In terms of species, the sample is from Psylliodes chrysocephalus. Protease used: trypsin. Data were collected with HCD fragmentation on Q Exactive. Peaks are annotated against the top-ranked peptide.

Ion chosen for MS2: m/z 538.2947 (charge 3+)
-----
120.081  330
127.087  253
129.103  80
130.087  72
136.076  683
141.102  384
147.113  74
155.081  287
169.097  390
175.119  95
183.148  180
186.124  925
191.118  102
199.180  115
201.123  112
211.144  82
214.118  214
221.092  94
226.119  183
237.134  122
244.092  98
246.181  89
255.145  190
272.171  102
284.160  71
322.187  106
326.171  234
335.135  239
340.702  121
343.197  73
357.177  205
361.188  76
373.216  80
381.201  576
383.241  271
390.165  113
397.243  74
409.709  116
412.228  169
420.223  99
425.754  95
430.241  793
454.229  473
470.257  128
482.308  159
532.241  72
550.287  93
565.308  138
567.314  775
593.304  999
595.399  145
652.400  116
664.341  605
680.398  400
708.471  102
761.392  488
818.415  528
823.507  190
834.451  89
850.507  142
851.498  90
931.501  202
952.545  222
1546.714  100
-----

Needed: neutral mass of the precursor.
1611.862 Da; that is (m/z − 1.00728) times 3.

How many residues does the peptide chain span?
It has 14 residues.

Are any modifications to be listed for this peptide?
No.

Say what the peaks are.
y1-H2O at 129.10, y1-NH3 at 130.09, immonium Y at 136.08, y1 at 147.11, a2 at 186.12, b2 at 214.12, y2 at 246.18, int. YGN at 335.14, int. NIE at 357.18, y3 at 383.24, y4 at 482.31, y6 at 708.47, y7 at 823.51, y8 at 952.55

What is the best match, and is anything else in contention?
#1 NVYGNIEDLLVHVK | firm, 99%

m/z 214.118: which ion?
m/z 214.118 represents b2, namely the first 2 residues (NV), charge 1+.